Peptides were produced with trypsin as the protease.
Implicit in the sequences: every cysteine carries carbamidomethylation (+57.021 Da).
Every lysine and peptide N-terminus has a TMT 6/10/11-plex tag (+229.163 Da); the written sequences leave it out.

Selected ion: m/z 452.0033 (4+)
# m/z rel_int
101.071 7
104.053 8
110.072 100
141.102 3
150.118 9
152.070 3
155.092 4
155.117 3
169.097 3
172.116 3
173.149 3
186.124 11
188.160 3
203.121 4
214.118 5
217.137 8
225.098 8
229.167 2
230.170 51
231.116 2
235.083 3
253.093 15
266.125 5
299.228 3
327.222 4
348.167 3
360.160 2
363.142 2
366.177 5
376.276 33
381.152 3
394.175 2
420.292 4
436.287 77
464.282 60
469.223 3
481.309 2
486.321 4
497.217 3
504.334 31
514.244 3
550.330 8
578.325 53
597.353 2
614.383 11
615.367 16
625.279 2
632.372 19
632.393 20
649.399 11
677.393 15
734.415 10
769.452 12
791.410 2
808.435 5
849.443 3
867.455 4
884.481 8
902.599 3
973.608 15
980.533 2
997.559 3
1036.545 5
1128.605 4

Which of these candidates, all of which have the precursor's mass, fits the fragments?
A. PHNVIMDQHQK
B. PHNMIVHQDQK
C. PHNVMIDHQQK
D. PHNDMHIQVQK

Answer: C

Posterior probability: 0.99
Identified fragments:
  376.276 y1
  504.334 y2
  632.393 y3
  769.452 y4
  884.481 y5
  997.559 y6
  1128.605 y7
  327.222 b1
  464.282 b2
  578.325 b3
  677.393 b4
  808.435 b5
  1036.545 b7
  486.321 y2-18
  614.383 y3-18
  615.367 y3-17
  867.455 y5-17
  980.533 y6-17
  791.410 b5-17
  299.228 a1
  436.287 a2
  550.330 a3
  649.399 a4
  186.124 internal NV-28
  203.121 internal VM-28
  214.118 internal NV
  225.098 internal DH-28
  231.116 internal VM
  253.093 internal DH
  266.125 internal HQ
  360.160 internal MID
  366.177 internal IDH
  381.152 internal DHQ
  497.217 internal MIDH
  101.071 imm. Q
  104.053 imm. M
  110.072 imm. H
  230.170 cleaved tag